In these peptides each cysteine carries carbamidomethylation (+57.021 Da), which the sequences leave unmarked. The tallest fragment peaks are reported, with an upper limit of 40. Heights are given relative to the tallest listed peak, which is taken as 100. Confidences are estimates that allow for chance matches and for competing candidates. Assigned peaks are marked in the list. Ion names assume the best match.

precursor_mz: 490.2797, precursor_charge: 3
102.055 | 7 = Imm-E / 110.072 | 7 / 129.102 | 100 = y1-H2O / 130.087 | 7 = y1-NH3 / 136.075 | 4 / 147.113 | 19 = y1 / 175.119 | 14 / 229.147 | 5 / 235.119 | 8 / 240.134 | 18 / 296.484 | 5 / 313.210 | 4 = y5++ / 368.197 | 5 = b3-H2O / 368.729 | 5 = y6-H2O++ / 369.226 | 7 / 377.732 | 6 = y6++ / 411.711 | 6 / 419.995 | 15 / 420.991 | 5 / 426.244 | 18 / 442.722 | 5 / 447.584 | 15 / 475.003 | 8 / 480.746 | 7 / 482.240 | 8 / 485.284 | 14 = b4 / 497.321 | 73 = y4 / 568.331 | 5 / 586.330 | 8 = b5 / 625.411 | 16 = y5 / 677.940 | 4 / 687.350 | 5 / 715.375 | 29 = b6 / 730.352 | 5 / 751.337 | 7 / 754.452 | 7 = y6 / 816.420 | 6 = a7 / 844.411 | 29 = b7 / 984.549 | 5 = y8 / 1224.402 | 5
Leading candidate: RQTVTEEKPRPK
Match confidence: 0.99
Other contenders: nothing close
Mods: none; Monoisotopic mass: 1467.8158 Da; Precursor error: +1.0 ppm; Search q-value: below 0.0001; Measured neutral mass: 1467.817 Da

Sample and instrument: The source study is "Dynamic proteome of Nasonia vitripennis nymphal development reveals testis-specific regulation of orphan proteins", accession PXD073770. The sample under study is from Nasonia vitripennis. Digested with trypsin. Spectra were acquired on Q Exactive HF.